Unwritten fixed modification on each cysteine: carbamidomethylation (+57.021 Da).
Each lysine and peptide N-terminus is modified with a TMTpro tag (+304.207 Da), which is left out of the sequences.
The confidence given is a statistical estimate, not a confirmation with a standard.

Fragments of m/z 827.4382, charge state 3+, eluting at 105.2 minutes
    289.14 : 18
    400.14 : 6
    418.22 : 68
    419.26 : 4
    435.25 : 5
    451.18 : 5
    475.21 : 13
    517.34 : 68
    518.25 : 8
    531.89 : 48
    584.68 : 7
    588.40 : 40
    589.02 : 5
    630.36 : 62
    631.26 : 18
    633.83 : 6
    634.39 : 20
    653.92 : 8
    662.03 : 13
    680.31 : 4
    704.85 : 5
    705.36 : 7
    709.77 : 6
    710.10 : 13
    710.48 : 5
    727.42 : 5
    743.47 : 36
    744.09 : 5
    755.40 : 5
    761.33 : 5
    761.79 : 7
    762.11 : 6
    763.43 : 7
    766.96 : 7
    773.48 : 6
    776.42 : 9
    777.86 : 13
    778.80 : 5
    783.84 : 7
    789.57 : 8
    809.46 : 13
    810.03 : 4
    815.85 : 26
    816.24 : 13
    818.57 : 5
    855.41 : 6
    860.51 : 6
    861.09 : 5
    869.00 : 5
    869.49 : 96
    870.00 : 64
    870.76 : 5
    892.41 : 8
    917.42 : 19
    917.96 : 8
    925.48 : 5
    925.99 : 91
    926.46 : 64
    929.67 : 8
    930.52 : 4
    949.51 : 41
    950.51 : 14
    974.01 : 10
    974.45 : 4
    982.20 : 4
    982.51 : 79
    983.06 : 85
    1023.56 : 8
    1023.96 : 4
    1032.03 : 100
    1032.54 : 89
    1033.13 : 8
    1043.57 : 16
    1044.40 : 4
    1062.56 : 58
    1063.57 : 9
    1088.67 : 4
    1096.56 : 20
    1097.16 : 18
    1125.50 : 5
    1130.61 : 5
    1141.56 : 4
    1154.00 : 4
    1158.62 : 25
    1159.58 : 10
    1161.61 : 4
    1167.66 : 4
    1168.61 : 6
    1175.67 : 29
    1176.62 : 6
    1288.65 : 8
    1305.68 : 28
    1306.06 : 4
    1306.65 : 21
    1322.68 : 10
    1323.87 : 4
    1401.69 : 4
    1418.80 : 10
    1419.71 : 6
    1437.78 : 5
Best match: TIDEEGILFDNWLLVEGGR
Confidence: 99%
Modified residues: only the fixed ones | Theoretical neutral mass: 2479.2919 Da | Precursor mass error: +0.3 ppm | Intensity explained: 62% | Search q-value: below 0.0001 | Precursor neutral mass: 2479.293 Da | Order not fixed by the main ion series: T1-D3, G17-R19
Fragment ions:
- 289.14: y3
- 418.22: y4
- 419.26: y4+i
- 517.34: y5
- 518.25: y5+i
- 531.89: b7^2
- 588.40: b8^2
- 630.36: y6
- 631.26: y6+i
- 634.39: b3
- 662.03: b9^2
- 710.10: y12^2
- 743.47: y7
- 763.43: b4
- 776.42: b11^2
- 869.49: b12^2
- 892.41: b5
- 925.99: b13^2
- 929.67: y8
- 930.52: y8+i
- 949.51: b6
- 950.51: b6+i
- 974.01: b14-H2O^2 or b14-NH3^2
- 982.51: b14^2
- 1032.03: b15^2
- 1043.57: y9
- 1044.40: y9+i
- 1062.56: b7
- 1063.57: b7+i
- 1096.56: b16^2
- 1141.56: y10-NH3
- 1158.62: y10
- 1159.58: y10+i
- 1175.67: b8
- 1176.62: b8+i
- 1288.65: y11-NH3
- 1305.68: y11
- 1322.68: b9
- 1323.87: b9+i
- 1401.69: y12-NH3
- 1418.80: y12
- 1437.78: b10

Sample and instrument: Sample source (organism): Streptomyces formicae. Recorded for this sample: material: whole-cell biomass; medium: SFM agar; time: 5 days growth. For digestion, trypsin was used. Acquisition: CID on Orbitrap Eclipse. Low-resolution MS/MS; allow 0.5 m/z on fragment masses.